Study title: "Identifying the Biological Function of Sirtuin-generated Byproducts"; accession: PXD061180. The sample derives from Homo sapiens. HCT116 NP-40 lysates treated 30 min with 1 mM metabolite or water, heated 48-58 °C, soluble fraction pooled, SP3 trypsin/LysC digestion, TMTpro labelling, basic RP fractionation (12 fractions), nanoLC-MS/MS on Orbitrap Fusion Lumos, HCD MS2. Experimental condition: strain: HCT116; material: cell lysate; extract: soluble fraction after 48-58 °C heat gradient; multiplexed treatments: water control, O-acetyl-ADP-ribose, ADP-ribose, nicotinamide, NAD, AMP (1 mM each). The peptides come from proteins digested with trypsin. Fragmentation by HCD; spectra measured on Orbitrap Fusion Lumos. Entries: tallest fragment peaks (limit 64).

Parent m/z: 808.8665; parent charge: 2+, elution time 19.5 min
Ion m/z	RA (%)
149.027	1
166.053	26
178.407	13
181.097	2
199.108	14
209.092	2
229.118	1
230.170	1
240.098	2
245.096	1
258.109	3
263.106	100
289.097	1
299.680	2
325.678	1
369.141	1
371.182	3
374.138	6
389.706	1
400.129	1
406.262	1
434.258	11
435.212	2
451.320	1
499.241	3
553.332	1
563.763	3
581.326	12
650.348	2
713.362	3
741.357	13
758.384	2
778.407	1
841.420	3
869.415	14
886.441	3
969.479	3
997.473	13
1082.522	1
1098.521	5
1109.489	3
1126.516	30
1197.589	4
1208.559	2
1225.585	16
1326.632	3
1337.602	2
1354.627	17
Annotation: 166.053 -> y1 +M[Oxidation]; 263.106 -> y2 +P; 434.258 -> b1 +[TMTpro]-E; 581.326 -> b2 +F; 741.357 -> b3 +C[Carbamidomethyl]; 869.415 -> b4 +Q; 997.473 -> b5 +Q; 1126.516 -> b6 +E; 1225.585 -> b7 +V; 1354.627 -> b8 +E; 199.108 -> y2-CH4SO; 245.096 -> y2-H2O; 374.138 -> y3-H2O; 1109.489 -> b6-NH3; 1208.559 -> b7-NH3; 1337.602 -> b8-NH3; 406.262 -> a1; 553.332 -> a2; 713.362 -> a3; 841.420 -> a4; 969.479 -> a5; 1098.521 -> a6; 1197.589 -> a7; 1326.632 -> a8; 229.118 -> int EV; 240.098 -> int QE-H2O; 258.109 -> int QE; 289.097 -> int C[Carbamidomethyl]Q
Shortlist:
1. [TMTpro]-EFC[Carbamidomethyl]QQEVEPM[Oxidation] (very strong, 99%)
Modifications: a TMTpro tag on the N-terminus, carbamidomethylation on C3 and oxidation on M10 | Elemental formula: C62[13C]7H106N14[15N]2O24S2 | Calculated monoisotopic mass: 1615.7183 Da | Share of listed intensity explained: 87% | Bond coverage: 9 of 9 | Source protein: Ubiquitin thioesterase OTUB1 (OTUB1, Q96FW1) | Taxon: Homo sapiens | Measured neutral mass: 1615.718 Da | Peptide ends: one end was not made by the enzyme | Order not shown by the fragments: none